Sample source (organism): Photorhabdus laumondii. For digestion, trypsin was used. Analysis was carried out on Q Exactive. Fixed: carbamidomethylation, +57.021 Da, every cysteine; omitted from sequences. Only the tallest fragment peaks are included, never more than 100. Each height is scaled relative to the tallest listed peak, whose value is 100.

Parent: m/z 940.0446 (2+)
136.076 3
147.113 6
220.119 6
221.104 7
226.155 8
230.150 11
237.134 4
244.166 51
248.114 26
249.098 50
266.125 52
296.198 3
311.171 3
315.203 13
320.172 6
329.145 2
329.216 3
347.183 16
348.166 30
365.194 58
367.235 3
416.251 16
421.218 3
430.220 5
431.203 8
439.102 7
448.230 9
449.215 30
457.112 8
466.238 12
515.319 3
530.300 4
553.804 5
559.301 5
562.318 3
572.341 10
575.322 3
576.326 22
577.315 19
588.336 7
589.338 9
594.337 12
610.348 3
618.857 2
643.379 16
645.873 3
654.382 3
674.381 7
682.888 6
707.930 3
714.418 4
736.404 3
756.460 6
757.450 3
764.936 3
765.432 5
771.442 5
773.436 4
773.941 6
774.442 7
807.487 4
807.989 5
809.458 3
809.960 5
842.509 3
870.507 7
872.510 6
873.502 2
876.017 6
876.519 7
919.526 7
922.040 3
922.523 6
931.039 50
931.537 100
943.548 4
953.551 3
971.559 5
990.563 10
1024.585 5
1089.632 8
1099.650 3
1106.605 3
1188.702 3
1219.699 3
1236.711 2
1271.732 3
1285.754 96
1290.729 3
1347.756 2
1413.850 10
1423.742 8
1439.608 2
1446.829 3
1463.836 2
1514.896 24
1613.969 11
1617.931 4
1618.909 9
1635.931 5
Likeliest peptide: QHVTKPVVAYIAGVTAPK (confidence 99%)
Formula: C87H143N23O23
Bonds covered: 17 of 17
Source protein: Succinate--CoA ligase [ADP-forming] subunit alpha (sucD, A0A6L9JF05)
Observed mass: 1878.075 Da
Ion assignments:
136.076	imm Y
147.113	y1
226.155	y2-H2O
230.150	int(TK)
237.134	int(HV)
244.166	y2
248.114	b2-H2O
249.098	b2-NH3
266.125	b2
296.198	int(PVV)
315.203	y3
329.216	int(VTK)
347.183	b3-H2O
348.166	b3-NH3
365.194	b3
367.235	int(PVVA)
416.251	y4
448.230	b4-H2O
449.215	b4-NH3
466.238	b4
515.319	y5
530.300	int(PVVAY)
553.804	b10-NH3++
562.318	b10++
572.341	y6
576.326	b5-H2O
577.315	b5-NH3
594.337	b5
610.348	b11-NH3++
618.857	b11++
643.379	y7
654.382	b12++
682.888	b13++
756.460	y8
773.436	b7-NH3
773.941	b15-H2O++
774.442	b15-H2O++ isotope
807.487	y16++
807.989	y16++ isotope
809.458	b16-H2O++
809.960	b16-H2O++ isotope
876.017	y17++
876.519	y17++ isotope
919.526	y9
931.039	parent-H2O++
931.537	parent-NH3++
990.563	y10
1089.632	y11
1106.605	b10-NH3
1188.702	y12
1236.711	b11
1285.754	y13
1290.729	b12-NH3
1413.850	y14
1463.836	b14
1514.896	y15
1613.969	y16
1618.909	b16-NH3
1635.931	b16